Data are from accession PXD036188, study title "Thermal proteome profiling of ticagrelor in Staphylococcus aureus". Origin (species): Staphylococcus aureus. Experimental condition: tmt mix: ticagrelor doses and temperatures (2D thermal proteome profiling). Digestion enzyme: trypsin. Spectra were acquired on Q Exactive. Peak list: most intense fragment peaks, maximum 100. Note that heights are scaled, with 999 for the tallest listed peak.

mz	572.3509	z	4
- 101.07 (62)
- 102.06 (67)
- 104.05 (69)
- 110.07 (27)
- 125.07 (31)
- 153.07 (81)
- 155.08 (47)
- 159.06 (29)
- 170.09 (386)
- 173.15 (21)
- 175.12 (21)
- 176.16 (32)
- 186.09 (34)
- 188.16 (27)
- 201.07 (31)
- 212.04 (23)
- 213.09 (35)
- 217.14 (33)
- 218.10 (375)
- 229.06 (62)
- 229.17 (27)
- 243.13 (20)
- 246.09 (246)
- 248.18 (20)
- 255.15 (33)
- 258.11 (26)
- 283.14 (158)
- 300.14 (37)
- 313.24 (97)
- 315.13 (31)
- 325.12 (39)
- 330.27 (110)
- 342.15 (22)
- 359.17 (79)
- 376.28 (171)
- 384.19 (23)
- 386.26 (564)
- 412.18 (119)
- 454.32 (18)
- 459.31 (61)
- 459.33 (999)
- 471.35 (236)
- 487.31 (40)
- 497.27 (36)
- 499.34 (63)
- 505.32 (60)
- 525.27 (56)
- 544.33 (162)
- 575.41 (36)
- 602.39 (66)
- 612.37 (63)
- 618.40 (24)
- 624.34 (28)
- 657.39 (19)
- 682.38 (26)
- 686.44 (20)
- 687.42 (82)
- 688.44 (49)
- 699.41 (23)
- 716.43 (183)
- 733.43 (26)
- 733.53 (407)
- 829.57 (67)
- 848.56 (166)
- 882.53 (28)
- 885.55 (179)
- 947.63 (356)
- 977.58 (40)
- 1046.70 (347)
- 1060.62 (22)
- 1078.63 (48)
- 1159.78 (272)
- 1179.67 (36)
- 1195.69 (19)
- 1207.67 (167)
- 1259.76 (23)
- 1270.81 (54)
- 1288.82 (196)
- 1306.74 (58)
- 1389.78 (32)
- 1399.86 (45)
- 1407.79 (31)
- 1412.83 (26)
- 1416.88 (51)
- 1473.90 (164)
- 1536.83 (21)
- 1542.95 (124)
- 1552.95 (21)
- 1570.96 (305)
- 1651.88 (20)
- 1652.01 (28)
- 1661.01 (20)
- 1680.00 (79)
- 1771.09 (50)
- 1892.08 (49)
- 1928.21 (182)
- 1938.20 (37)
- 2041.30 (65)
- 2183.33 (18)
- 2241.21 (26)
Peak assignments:
  376.28 y1
  733.53 y2
  848.56 y3
  947.63 y4
  1046.70 y5
  1159.78 y6
  1288.82 y7
  1416.88 y8
  1473.90 y9
  1570.96 y10
  1928.21 y11
  2041.30 y12
  246.09 b2
  359.17 b3
  716.43 b4
  1270.81 y7-H2O
  1399.86 y8-NH3
  1552.95 y10-H2O
  229.06 b2-NH3
  342.15 b3-NH3
  699.41 b4-NH3
  1536.83 b12-NH3
  218.10 a2
  688.44 a4
  155.08 int PG
  186.09 int GQ
  243.13 int EL
  258.11 int QE
  283.14 int PGQ
  315.13 int GQE
  412.18 int PGQE
  471.35 int IK[TMT6plex]
  525.27 int PGQEL
  602.39 int MIK[TMT6plex]
  624.34 int PGQELV
  101.07 Q immonium
  102.06 E immonium
  104.05 M immonium
Best candidate: NMIK[TMT6plex]PGQELVVDK[TMT6plex]K[TMT6plex] [secure]
Elemental formula: C94[13C]12H183N22[15N]3O27S
Matched intensity: 51%
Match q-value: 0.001
Observed mass: 2285.374 Da
Order taken from the database: N1-M2